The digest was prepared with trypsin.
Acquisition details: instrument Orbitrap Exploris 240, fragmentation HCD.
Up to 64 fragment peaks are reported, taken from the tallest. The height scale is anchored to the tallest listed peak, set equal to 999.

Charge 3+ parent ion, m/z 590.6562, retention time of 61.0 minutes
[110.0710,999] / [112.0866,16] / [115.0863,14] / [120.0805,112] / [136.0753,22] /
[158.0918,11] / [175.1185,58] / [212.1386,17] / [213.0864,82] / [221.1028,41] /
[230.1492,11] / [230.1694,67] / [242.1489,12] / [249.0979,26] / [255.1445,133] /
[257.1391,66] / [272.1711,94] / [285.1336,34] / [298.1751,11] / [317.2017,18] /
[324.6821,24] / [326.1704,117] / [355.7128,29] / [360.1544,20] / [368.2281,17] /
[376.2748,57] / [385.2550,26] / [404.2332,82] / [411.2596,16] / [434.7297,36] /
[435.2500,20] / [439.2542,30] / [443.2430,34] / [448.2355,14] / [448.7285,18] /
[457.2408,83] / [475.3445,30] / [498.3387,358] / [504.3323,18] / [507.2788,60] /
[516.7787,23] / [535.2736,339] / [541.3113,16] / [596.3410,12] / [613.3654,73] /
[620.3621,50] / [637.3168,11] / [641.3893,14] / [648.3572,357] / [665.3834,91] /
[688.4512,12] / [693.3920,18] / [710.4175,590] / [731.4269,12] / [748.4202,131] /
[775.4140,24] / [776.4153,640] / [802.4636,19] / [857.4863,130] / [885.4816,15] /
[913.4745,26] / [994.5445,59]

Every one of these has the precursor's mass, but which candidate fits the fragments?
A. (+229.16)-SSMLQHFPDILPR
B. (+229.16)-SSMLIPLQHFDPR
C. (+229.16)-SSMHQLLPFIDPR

Select A ((+229.16)-SSMLQHFPDILPR).

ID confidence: secure
Peak annotations:
- y1, 175.1185
- y2, 272.1711
- y3, 385.2550
- y4, 498.3387
- y5, 613.3654
- y6, 710.4175
- y6^2, 355.7128
- y7, 857.4863
- y8, 994.5445
- b1, 317.2017
- b2, 404.2332
- b3, 535.2736
- b4, 648.3572
- b5, 776.4153
- b6, 913.4745
- b6^2, 457.2408
- y1-NH3, 158.0918
- y2-NH3, 255.1445
- y3-NH3, 368.2281
- y5-NH3, 596.3410
- y6-NH3, 693.3920
- b6-H2O^2, 448.2355
- b6-NH3^2, 448.7285
- a3, 507.2788
- a4, 620.3621
- a5, 748.4202
- prec^2, 885.4816
- internal PD, 213.0864
- internal LQ, 242.1489
- internal HF-CO, 257.1391
- internal HF, 285.1336
- internal PDI, 326.1704
- internal FPD, 360.1544
- internal PDIL, 439.2542
- imm H, 110.0710
- imm R-NH3, 112.0866
- imm F, 120.0805
- whole tag, 230.1694